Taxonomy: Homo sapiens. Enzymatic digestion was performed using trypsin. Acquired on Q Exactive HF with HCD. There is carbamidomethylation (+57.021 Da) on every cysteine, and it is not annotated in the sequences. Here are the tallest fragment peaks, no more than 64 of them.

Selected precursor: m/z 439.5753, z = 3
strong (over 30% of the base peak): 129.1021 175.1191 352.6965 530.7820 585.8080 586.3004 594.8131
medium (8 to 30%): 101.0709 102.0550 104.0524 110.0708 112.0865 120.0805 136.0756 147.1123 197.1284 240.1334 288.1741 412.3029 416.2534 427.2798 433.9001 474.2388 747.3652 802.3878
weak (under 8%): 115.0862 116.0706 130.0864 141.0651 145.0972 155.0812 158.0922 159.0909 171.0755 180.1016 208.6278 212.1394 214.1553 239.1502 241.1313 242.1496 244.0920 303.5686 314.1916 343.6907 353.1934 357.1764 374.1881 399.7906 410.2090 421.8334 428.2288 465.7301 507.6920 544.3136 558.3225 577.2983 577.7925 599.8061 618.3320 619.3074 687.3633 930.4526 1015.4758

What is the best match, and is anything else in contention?
KQLQDEMLRR
Confidence: 0.99

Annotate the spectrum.
y1 (175.1191), y4++ (288.1741), y5++ (352.6965), y6++ (410.2090), y7++ (474.2388), y8++ (530.7820), y9++ (594.8131), y1-NH3 (158.0922), y2-NH3 (314.1916), y3-NH3 (427.2798), y4-NH3 (558.3225), y5-NH3 (687.3633), y5-H2O++ (343.6907), y6-NH3 (802.3878), y7-NH3 (930.4526), y7-NH3++ (465.7301), y9-H2O++ (585.8080), y9-NH3++ (586.3004), b2-H2O (239.1502), b2-NH3 (240.1334), b2-H2O++ (120.0805), p-NH3+++ (433.9001), internal QL-CO (214.1553), internal QL (242.1496), internal QD (244.0920), internal LQD (357.1764), imm(Q) (101.0709), imm(E) (102.0550), imm(M) (104.0524), imm(R-NH3) (112.0865)

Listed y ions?
y1, y4, y5, y6, y7, y8 and y9.

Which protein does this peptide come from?
Prelamin-A/C (LMNA, P02545), residues 181 to 190.

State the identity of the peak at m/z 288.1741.
Ion y4++ is the peak at m/z 288.1741: the last 4 residues (MLRR), charge 2+.

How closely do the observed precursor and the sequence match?
The error is +0.8 ppm, given a calculated m/z of 439.5750.